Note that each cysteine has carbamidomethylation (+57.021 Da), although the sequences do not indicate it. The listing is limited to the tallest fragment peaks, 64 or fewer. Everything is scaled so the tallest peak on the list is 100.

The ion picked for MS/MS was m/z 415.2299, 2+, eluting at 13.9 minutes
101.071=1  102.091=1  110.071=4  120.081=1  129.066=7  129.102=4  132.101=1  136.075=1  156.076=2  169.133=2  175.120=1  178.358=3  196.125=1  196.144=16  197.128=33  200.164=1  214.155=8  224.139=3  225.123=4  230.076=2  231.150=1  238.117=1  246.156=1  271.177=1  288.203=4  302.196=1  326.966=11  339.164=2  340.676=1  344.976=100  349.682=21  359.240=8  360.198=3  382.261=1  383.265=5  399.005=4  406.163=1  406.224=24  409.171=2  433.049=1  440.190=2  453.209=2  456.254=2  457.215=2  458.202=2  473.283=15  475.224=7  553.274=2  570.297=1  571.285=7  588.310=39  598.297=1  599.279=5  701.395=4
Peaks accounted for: 132.10 (y1 +L), 288.20 (y2 +R), 359.24 (y3 +A), 473.28 (y4 +N), 588.31 (y5 +D), 701.40 (y6 +I), 349.68 (b6^2+), 271.18 (y2-NH3), 456.25 (y4-NH3), 570.30 (y5-H2O), 571.29 (y5-NH3), 224.14 (b2-H2O), 225.12 (b2-NH3), 339.16 (b3-H2O), 453.21 (b4-H2O), 340.68 (b6-H2O^2+), 101.07 (a1), 214.16 (a2), 406.22 (precursor-H2O^2+), 457.22 (int(DNAR))
Top candidate: QIDNARL (prob. 99%)
Modified residues: none
Elemental formula: C34H60N12O12
Calculated mass: 828.4454 Da
Explained intensity: 40%
Cleavages seen: 6 of 6
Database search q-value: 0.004
Residues whose order the peaks leave open: none

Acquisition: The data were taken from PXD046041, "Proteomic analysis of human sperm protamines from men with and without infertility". In terms of species, the sample is from Homo sapiens. Recorded for this sample: material: sperm; extract: acid-extracted protamines, gel bands of protamine 1 and 2. The digest was prepared with chymotrypsin. Instrument for these spectra: Orbitrap Fusion Lumos.